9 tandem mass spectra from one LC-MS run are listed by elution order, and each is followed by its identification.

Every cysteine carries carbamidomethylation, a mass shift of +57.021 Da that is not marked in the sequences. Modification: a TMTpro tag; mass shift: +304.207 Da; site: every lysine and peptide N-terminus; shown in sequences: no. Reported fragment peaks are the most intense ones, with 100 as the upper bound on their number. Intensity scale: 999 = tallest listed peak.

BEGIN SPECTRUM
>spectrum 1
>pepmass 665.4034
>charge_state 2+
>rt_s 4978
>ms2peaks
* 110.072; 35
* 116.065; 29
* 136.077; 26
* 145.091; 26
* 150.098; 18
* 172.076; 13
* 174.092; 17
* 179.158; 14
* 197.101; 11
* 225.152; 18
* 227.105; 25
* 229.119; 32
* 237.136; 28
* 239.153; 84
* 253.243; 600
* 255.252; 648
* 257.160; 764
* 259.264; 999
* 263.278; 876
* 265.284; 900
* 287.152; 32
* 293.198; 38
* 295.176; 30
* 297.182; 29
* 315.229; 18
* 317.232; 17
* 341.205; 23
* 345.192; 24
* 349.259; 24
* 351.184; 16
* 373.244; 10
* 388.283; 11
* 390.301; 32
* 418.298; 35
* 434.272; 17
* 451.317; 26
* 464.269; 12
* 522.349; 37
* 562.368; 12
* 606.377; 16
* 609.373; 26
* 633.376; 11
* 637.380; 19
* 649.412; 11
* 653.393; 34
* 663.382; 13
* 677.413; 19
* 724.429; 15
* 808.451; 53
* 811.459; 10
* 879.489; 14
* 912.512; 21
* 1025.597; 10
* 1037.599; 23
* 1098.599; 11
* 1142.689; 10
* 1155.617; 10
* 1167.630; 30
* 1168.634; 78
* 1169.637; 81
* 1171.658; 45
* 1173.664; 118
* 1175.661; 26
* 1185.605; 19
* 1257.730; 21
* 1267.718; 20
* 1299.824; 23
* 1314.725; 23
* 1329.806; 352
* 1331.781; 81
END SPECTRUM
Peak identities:
- 390.301: a1+
- 418.298: b1+
- 451.317: y1+
- 522.349: y2+
- 606.377: b3+
- 649.412: a4+
- 653.393: y3+
- 677.413: b4+
- 724.429: y4+
- 808.451: b5+
- 811.459: y5+
- 879.489: b6+
- 912.512: y6+
- 1329.806: p+
Potential peptides:
  ITSAMAK (90%)
Molecular formula: C46[13C]14H106N10[15N]4O16S
Explained intensity: 10%
Backbone bonds with an ion: 6 of 6
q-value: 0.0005
Measured neutral mass: 1328.792 Da

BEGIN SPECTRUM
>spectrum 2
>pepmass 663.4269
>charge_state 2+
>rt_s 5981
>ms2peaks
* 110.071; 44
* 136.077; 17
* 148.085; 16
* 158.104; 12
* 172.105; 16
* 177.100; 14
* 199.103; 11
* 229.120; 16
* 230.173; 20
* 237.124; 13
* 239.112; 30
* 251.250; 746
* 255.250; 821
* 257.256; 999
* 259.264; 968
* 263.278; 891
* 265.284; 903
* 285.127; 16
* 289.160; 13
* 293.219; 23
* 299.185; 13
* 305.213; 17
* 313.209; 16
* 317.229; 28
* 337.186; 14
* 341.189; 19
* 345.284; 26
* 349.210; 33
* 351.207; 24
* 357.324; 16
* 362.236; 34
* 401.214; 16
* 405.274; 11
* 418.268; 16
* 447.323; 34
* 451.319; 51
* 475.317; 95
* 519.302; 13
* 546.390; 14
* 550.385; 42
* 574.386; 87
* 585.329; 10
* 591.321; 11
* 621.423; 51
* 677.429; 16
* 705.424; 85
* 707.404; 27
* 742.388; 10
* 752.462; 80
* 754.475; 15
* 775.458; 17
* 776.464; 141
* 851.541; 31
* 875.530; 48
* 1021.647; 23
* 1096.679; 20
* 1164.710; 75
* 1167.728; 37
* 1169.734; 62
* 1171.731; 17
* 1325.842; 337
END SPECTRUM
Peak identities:
- 305.213: tag ion
- 362.236: b1+
- 447.323: a2+
- 451.319: y1+
- 475.317: b2+
- 546.390: a3+
- 550.385: y2+
- 574.386: b3+
- 621.423: y3+
- 677.429: a4+
- 705.424: b4+
- 752.462: y4+
- 776.464: b5+
- 851.541: y5+
- 875.530: b6+
- 1325.842: p+
Potential peptides:
  GIVMAVK (90%)
Molecular formula: C48[13C]14H110N10[15N]4O14S
Explained intensity: 16%
Backbone bonds with an ion: 6 of 6
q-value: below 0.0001
Measured neutral mass: 1324.839 Da

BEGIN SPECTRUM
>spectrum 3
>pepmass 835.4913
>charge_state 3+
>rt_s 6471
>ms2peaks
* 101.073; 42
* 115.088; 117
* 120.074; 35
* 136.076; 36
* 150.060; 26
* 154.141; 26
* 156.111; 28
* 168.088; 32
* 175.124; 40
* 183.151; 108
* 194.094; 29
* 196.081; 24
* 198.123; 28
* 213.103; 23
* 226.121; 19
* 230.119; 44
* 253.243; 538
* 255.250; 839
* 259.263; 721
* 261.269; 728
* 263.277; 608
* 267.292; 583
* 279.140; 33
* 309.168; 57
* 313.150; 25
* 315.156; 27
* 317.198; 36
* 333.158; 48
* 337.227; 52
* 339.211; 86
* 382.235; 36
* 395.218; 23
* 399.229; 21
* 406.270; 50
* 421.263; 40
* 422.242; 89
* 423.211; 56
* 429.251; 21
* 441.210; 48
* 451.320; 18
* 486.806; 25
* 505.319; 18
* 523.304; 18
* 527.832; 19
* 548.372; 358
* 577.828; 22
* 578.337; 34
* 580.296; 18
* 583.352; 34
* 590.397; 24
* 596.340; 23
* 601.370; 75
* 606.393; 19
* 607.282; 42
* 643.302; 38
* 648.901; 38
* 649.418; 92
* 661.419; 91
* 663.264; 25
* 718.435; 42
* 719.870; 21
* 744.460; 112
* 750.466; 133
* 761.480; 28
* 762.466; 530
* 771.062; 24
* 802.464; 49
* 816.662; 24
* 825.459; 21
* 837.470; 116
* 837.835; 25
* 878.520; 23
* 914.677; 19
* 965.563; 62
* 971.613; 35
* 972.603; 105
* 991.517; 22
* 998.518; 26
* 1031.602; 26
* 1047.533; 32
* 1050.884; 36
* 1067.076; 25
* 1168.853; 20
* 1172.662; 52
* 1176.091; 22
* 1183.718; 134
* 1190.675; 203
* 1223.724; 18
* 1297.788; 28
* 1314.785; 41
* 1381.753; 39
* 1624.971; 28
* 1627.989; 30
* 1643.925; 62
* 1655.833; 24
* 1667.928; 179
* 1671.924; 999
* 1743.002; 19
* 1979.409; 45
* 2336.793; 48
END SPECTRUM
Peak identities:
- 313.150: int. PQS
- 441.210: int. PQSQ
- 451.320: y1+
- 548.372: y2+
- 643.302: int. PQSQTT
- 649.418: y3+
- 661.419: b4+
- 744.460: b5-H2O+
- 750.466: y4+
- 762.466: b5+
- 878.520: y5+
- 965.563: y6+
- 972.603: b7+
- 1172.662: y8-H2O+
- 1190.675: y8+
- 1314.785: b10+
- 1743.002: y13+
Potential peptides:
  TIAATPIQTLPQSQTTPK (99%)
Molecular formula: C99[13C]14H192N24[15N]4O34
Explained intensity: 20%
Backbone bonds with an ion: 10 of 17
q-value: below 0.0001
Measured neutral mass: 2503.452 Da

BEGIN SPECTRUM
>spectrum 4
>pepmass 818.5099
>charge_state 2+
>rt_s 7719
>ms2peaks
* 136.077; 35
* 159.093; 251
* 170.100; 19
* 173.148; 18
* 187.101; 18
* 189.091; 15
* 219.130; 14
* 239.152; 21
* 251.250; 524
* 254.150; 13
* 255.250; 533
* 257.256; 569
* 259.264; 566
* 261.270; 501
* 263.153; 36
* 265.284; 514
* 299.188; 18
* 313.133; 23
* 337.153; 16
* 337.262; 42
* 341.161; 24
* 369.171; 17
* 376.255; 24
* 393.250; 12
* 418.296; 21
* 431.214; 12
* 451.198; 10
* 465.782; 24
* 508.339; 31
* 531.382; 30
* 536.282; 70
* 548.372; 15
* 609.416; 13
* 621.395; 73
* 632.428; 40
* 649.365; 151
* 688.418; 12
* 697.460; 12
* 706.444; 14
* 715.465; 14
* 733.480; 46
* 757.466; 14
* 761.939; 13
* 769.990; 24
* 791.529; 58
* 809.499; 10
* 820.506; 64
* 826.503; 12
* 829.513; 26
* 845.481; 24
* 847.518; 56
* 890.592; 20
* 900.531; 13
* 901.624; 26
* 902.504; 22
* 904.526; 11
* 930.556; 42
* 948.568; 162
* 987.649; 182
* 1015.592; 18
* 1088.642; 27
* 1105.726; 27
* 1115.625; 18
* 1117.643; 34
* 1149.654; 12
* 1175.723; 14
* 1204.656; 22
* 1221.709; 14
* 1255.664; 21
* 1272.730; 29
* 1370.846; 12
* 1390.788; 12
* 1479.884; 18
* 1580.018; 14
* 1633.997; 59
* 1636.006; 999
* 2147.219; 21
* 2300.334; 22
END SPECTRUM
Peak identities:
- 376.255: b1+
- 508.339: y2+
- 536.282: b2+
- 649.365: b3+
- 791.529: y5+
- 809.499: p-H2O++
- 845.481: b5+
- 890.592: y6+
- 902.504: b6+
- 987.649: y7+
- 1015.592: b7+
- 1636.006: p+
Potential peptides:
  ACIPVGLLGK (90%)
Molecular formula: C62[13C]14H132N14[15N]4O18S
Explained intensity: 24%
Backbone bonds with an ion: 8 of 9
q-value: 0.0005
Measured neutral mass: 1635.005 Da

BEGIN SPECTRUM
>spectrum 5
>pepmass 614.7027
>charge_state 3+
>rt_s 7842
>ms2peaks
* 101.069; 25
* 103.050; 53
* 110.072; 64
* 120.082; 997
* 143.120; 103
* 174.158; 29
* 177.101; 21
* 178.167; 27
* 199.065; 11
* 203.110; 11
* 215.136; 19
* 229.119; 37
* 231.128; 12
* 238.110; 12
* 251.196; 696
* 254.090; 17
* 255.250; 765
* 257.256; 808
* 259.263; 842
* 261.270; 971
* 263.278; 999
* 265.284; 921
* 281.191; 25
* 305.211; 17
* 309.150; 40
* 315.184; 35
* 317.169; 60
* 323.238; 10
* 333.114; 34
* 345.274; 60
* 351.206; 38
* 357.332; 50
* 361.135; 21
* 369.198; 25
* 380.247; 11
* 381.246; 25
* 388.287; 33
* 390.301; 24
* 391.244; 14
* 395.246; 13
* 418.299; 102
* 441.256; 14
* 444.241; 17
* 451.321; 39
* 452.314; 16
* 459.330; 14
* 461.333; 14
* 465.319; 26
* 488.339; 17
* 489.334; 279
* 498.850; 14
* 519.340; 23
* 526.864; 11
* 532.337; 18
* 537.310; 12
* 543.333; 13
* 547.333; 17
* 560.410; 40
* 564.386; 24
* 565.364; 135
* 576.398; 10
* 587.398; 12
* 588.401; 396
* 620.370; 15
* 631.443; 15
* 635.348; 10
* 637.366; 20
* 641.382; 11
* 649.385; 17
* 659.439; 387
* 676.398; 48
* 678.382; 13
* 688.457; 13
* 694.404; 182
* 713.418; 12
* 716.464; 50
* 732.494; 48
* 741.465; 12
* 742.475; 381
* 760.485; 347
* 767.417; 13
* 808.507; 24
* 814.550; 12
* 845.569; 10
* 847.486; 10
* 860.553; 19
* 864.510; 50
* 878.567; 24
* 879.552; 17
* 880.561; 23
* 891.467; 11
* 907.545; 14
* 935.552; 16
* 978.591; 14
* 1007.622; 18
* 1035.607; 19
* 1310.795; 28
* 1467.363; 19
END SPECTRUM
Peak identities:
- 120.082: immonium F
- 305.211: tag ion
- 390.301: a1+
- 395.246: y4-H2O++
- 418.299: b1+
- 451.321: y1+
- 461.333: a2+
- 489.334: b2+
- 560.410: a3+
- 565.364: y2+
- 588.401: b3+
- 631.443: a4+
- 659.439: b4+
- 676.398: y3-H2O+
- 694.404: y3+
- 732.494: a5+
- 742.475: b5-H2O+
- 760.485: b5+
- 847.486: y5-NH3+
- 864.510: y5+
- 907.545: b6+
- 935.552: y6+
- 978.591: b7+
- 1007.622: a8+
- 1035.607: b8+
Potential peptides:
  LAVATFAGIENK (99%)
Molecular formula: C72[13C]14H142N16[15N]4O23
Explained intensity: 32%
Backbone bonds with an ion: 11 of 11
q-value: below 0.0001
Measured neutral mass: 1841.086 Da

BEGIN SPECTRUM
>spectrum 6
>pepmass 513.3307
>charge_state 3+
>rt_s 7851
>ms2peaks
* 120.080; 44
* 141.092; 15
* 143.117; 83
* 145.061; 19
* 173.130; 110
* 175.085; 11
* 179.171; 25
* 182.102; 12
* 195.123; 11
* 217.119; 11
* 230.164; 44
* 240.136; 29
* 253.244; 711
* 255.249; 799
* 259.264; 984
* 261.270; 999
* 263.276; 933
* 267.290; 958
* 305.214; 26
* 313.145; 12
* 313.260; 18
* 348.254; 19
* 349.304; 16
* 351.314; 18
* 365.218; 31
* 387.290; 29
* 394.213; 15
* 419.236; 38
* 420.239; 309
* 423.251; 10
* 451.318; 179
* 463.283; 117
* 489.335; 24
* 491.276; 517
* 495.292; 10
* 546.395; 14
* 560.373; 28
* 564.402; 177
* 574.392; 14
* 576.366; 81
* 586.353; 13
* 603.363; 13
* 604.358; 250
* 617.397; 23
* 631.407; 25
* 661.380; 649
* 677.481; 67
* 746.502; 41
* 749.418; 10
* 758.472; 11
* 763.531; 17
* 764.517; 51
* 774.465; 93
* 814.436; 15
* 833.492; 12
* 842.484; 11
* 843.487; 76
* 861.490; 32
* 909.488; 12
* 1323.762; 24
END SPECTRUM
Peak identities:
- 305.214: tag ion
- 420.239: b1+
- 451.318: y1+
- 463.283: a2+
- 491.276: b2+
- 564.402: y2+
- 576.366: a3+
- 586.353: b3-H2O+
- 604.358: b3+
- 661.380: b4+
- 677.481: y3+
- 746.502: y4-H2O+
- 764.517: y4+
- 774.465: b5+
- 843.487: b6-H2O+
- 861.490: b6+
Potential peptides:
  DAIGISLLK (99%)
Molecular formula: C58[13C]14H126N12[15N]4O19
Explained intensity: 30%
Backbone bonds with an ion: 8 of 8
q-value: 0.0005
Measured neutral mass: 1536.970 Da

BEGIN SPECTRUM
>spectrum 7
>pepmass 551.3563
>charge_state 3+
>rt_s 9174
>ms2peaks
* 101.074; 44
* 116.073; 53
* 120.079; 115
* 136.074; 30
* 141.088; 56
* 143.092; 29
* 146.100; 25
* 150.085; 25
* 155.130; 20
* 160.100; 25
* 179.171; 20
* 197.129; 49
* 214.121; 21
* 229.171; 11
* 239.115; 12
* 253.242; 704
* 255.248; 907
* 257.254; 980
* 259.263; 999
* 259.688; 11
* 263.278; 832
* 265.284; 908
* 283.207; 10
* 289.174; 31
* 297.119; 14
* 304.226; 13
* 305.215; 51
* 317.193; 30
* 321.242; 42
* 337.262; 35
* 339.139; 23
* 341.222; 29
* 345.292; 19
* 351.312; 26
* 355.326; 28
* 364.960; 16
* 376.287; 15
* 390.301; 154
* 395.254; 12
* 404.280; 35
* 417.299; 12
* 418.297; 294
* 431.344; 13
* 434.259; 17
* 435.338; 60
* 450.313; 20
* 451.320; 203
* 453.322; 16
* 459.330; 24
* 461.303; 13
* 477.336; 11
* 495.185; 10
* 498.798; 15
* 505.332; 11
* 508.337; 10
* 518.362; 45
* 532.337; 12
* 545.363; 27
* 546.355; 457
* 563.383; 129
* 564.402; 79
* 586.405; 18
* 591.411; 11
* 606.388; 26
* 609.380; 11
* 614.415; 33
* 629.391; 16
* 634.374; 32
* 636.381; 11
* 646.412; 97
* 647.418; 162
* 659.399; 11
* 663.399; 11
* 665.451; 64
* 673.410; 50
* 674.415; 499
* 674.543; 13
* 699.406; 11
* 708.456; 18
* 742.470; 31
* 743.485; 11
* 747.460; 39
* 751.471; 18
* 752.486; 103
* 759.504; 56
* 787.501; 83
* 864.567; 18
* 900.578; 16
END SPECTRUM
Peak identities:
- 305.215: tag ion
- 390.301: a1+
- 418.297: b1+
- 451.320: y1+
- 518.362: a2+
- 545.363: p-H2O+++
- 546.355: b2+
- 564.402: y2+
- 609.380: y8-NH3++
- 646.412: a3+
- 665.451: y3+
- 674.415: b3+
- 752.486: y4+
- 759.504: a4+
- 787.501: b4+
- 900.578: b5+
Potential peptides:
  IQQLLSTLK (99%)
Molecular formula: C63[13C]14H136N14[15N]4O20
Explained intensity: 24%
Backbone bonds with an ion: 8 of 8
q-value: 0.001
Measured neutral mass: 1651.047 Da

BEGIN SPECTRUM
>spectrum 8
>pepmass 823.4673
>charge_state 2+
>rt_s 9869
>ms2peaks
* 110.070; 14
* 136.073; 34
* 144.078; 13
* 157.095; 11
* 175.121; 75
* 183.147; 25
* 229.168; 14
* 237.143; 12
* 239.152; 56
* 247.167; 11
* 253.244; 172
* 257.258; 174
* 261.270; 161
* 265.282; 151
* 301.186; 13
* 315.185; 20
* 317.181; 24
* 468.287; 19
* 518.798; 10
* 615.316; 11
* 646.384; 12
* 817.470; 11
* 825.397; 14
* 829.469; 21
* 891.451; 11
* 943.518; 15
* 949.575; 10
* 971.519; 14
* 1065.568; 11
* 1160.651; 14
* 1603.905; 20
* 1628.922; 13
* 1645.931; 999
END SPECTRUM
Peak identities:
- 136.073: immonium Y
- 175.121: y1+
- 468.287: b1+
- 817.470: y7+
- 829.469: b4+
- 1065.568: y9+
- 1160.651: b7+
Potential peptides:
  YIFTMLSPLTR (90%)
Molecular formula: C71[13C]7H125N15[15N]2O19S
Explained intensity: 8%
Backbone bonds with an ion: 5 of 10
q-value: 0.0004
Measured neutral mass: 1644.920 Da

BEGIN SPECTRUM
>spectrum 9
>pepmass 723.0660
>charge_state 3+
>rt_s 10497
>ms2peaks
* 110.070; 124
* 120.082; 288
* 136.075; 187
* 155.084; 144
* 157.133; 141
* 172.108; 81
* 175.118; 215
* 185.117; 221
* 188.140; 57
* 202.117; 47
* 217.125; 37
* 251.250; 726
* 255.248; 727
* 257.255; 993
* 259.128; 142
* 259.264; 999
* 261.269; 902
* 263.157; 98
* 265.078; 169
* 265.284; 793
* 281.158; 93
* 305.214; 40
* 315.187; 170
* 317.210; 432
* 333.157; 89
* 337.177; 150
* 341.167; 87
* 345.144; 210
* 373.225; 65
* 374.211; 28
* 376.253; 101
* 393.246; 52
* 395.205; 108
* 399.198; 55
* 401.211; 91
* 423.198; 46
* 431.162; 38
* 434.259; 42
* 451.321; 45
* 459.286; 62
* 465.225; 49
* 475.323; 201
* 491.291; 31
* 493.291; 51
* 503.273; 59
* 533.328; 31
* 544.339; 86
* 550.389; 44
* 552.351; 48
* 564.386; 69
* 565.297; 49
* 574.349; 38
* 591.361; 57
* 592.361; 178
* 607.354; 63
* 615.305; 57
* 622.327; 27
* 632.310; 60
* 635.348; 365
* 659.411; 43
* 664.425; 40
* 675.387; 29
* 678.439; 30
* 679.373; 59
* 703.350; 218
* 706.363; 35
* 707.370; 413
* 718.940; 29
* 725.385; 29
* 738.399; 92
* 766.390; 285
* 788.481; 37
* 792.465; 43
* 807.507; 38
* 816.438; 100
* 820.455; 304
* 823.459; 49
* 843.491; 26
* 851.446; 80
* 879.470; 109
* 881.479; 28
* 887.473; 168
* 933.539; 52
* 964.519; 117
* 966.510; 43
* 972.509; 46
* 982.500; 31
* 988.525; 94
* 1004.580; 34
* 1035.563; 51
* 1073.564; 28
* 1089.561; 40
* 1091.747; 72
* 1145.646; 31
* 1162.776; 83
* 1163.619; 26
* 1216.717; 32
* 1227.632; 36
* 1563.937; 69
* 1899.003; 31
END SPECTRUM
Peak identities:
- 136.075: immonium Y
- 175.118: y1+
- 305.214: tag ion
- 395.205: y3+
- 434.259: b1+
- 565.297: b2+
- 622.327: y5+
- 679.373: a4+
- 706.363: y6-NH3+
- 707.370: b4+
- 792.465: a5+
- 820.455: b5+
- 851.446: y7+
- 933.539: b6+
- 964.519: y8+
- 1004.580: b7+
- 1035.563: y9+
- 1163.619: y10+
Potential peptides:
  EMAALIAQALQTINYGR (90%)
Molecular formula: C89[13C]7H160N24[15N]2O28S
Explained intensity: 14%
Backbone bonds with an ion: 12 of 16
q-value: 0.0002
Measured neutral mass: 2166.176 Da
Apparently also in the isolation window: AVCMLSNTTAIAEAWAR (3+, m/z 723.71): b2+ 475.323, y4+ 503.273, y5+ 632.310, b3+ 635.348, y6+ 703.350, b4+ 766.390, y7+ 816.438, b5+ 879.470, y8+ 887.473, b6+ 966.510, y9+ 988.525, y10+ 1089.561

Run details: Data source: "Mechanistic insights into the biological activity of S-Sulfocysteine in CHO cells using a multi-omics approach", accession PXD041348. The specimen is from Cricetulus griseus. Sample conditions: run type: fraction series; strain: CHO-K1 GS; material: cells; extract: tryptic peptides, high pH reversed-phase fraction; fraction: fraction 4. Protease used: trypsin. Recorded on timsTOF Pro.